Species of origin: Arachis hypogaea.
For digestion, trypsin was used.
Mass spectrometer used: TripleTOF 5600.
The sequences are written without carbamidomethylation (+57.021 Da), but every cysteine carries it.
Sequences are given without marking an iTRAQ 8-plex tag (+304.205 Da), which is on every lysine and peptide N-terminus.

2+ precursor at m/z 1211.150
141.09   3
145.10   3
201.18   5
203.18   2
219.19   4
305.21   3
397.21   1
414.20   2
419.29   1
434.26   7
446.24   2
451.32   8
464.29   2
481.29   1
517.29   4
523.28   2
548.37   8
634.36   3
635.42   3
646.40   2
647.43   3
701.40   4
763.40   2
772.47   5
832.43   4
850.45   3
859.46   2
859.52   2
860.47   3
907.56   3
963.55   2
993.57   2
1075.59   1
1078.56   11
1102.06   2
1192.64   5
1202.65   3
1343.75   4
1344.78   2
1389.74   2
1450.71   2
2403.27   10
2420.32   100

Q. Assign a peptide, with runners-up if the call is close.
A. ETVESIDEQNLSASYK
Confidence in the match: secure, 99%

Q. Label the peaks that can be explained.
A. b7+ 1078.56; y1+ 451.32; b1+ 434.26; b5-H2O+ 832.43; y3+ 701.40; b2-H2O+ 517.29; b3+ 634.36; b5+ 850.45; b6+ 963.55; b4+ 763.40